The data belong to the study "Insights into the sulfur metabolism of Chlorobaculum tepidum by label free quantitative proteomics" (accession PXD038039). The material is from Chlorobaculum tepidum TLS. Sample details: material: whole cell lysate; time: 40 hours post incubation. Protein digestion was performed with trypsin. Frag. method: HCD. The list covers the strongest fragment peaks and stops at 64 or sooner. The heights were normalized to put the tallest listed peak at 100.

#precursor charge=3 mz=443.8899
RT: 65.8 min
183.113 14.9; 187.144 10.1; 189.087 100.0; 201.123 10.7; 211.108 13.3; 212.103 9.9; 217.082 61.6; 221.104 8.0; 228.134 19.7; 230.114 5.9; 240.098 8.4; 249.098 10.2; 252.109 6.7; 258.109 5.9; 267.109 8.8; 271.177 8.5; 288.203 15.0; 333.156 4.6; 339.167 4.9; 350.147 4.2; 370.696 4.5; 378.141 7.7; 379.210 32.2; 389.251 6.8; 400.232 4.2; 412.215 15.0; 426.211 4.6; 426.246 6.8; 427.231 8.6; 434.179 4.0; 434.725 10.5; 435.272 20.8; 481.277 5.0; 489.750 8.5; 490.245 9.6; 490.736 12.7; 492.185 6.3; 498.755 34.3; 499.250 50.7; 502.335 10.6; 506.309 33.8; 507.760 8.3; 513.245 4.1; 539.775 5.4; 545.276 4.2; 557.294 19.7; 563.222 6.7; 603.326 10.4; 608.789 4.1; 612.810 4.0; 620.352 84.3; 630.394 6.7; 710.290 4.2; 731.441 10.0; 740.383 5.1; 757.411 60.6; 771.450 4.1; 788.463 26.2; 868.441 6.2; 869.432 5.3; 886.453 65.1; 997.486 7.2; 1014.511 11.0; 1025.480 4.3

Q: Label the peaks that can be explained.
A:
288.203: y2 +LR
435.272: y3 +F
506.309: y4 +A
620.352: y5 +N
757.411: y6 +H
379.210: y6++
886.453: y7 +E
1014.511: y8 +Q
507.760: y8++
557.294: y9++ +V
217.082: b2 +SE
271.177: y2-NH3
603.326: y5-NH3
740.383: y6-NH3
370.696: y6-NH3++
868.441: y7-H2O
869.432: y7-NH3
434.725: y7-H2O++
997.486: y8-NH3
498.755: y8-H2O++
499.250: y8-NH3++
612.810: y10-H2O++
189.087: a2
228.134: internal-VQ
230.114: internal-QE-CO
240.098: internal-QE-H2O
249.098: internal-EH-H2O
252.109: internal-HN
258.109: internal-QE
267.109: internal-EH
333.156: internal-NAF

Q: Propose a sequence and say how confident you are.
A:
#1 SEVQEHNAFLR [99%]

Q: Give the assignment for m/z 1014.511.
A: The peak at m/z 1014.511 belongs to y8, i.e. the last 8 residues (QEHNAFLR), charge 1+.